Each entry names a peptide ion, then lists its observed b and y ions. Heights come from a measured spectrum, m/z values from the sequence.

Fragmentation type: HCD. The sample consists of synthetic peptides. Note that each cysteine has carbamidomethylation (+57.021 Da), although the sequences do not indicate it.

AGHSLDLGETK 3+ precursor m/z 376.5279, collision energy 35
129.066 : 8 <b2>
147.113 : 84 <y1>
248.160 : 98 <y2>
266.125 : 42 <b3>
291.138 : 14 <b6^2+>
353.157 : 30 <b4>
376.190 : 27 <b8^2+>
434.225 : 100 <y4>
466.241 : 18 <b5>
547.309 : 26 <y5>
581.268 : 62 <b6>

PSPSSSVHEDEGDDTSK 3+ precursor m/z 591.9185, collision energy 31
147.113 : 5 <y1>
185.092 : 37 <b2>
234.145 : 5 <y2>
335.193 : 8 <y3>
390.188 : 3 <b8^2+>
450.219 : 6 <y4>
454.709 : 1 <b9^2+>
512.223 : 1 <b10^2+>
565.246 : 2 <y5>
566.723 : 7 <y10^2+>
616.257 : 1 <y11^2+>
622.268 : 4 <y6>
659.773 : 2 <y12^2+>
703.289 : 9 <y13^2+>
720.281 : 2 <b14^2+>
746.805 : 17 <y14^2+>
751.310 : 4 <y7>
795.332 : 100 <y15^2+>
838.848 : 35 <y16^2+>
866.337 : 9 <y8>
995.380 : 8 <y9>
1132.439 : 9 <y10>
1231.507 : 1 <y11>
1318.539 : 1 <y12>

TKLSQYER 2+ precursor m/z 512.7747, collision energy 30
175.119 : 8 <y1>
230.150 : 36 <b2>
298.145 : 5 <y4^2+>
304.162 : 1 <y2>
343.234 : 16 <b3>
462.251 : 20 <y7^2+>
467.225 : 6 <y3>
595.283 : 11 <y4>
682.315 : 55 <y5>
795.400 : 100 <y6>
850.430 : 2 <b7>

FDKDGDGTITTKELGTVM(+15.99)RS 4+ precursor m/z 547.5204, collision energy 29
106.050 : 5 <y1>
205.097 : 1 <y3^2+>
254.631 : 5 <y4^2+>
262.151 : 3 <y2>
263.103 : 6 <b2>
305.155 : 4 <y5^2+>
333.666 : 1 <y6^2+>
339.640 : 3 <b6^2+>
368.151 : 2 <b7^2+>
391.198 : 2 <b3>
409.186 : 27 <y3>
413.552 : 1 <y11^3+>
418.675 : 9 <b8^2+>
451.247 : 2 <y12^3+>
475.217 : 1 <b9^2+>
506.225 : 4 <b4>
508.255 : 18 <y4>
518.776 : 17 <y9^2+>
525.741 : 2 <b10^2+>
542.279 : 4 <y15^3+>
561.286 : 2 <y16^3+>
563.246 : 2 <b5>
569.300 : 22 <y10^2+>
609.302 : 9 <y5>
619.824 : 100 <y11^2+>
640.312 : 1 <b12^2+>
642.326 : 5 <y18^3+>
666.324 : 24 <y6>
676.366 : 28 <y12^2+>
678.273 : 6 <b6>
680.669 : 5 <y19^3+>
704.833 : 6 <b13^2+>
735.294 : 7 <b7>
755.401 : 3 <y14^2+>
779.408 : 12 <y7>
789.886 : 2 <b15^2+>
836.342 : 28 <b8>
889.944 : 1 <b17^2+>
898.938 : 1 <y17^2+>
908.451 : 11 <y8>
949.426 : 3 <b9>
1036.546 : 2 <y9>

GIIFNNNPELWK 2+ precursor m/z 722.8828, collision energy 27
147.113 : 24 <y1>
171.113 : 34 <b2>
284.197 : 56 <b3>
333.192 : 42 <y2>
431.265 : 5 <b4>
446.276 : 15 <y3>
450.732 : 1 <y7^2+>
507.754 : 3 <y8^2+>
545.308 : 2 <b5>
575.319 : 4 <y4>
581.288 : 21 <y9^2+>
637.830 : 18 <y10^2+>
659.351 : 2 <b6>
672.372 : 60 <y5>
773.394 : 3 <b7>
786.414 : 24 <y6>
870.447 : 1 <b8>
900.457 : 37 <y7>
999.489 : 3 <b9>
1014.500 : 83 <y8>
1112.573 : 4 <b10>
1161.569 : 100 <y9>
1274.653 : 16 <y10>
1298.653 : 2 <b11>

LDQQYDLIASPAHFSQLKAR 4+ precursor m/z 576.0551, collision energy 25
175.119 : 1 <y1>
229.118 : 8 <b2>
244.171 : 1 <y4^2+>
357.177 : 4 <b3>
374.251 : 1 <y3>
385.552 : 9 <y10^3+>
414.563 : 7 <y11^3+>
425.251 : 1 <y7^2+>
438.242 : 10 <y12^3+>
475.937 : 8 <y13^3+>
485.235 : 5 <b4>
493.780 : 4 <y8^2+>
513.632 : 3 <y14^3+>
529.299 : 2 <y9^2+>
551.974 : 2 <y15^3+>
577.825 : 39 <y10^2+>
606.328 : 6 <y16^3+>
621.341 : 41 <y11^2+>
649.015 : 4 <y17^3+>
656.860 : 100 <y12^2+>
686.021 : 13 <b18^3+>
691.701 : 6 <y18^3+>
702.426 : 1 <y6>
713.402 : 26 <y13^2+>
730.043 : 4 <y19^3+>
763.326 : 14 <b6>
769.944 : 7 <y14^2+>
827.457 : 6 <y15^2+>
849.494 : 2 <y7>
876.410 : 19 <b7>
908.989 : 3 <y16^2+>
973.018 : 2 <y17^2+>
986.553 : 1 <y8>
989.494 : 2 <b8>
1060.531 : 1 <b9>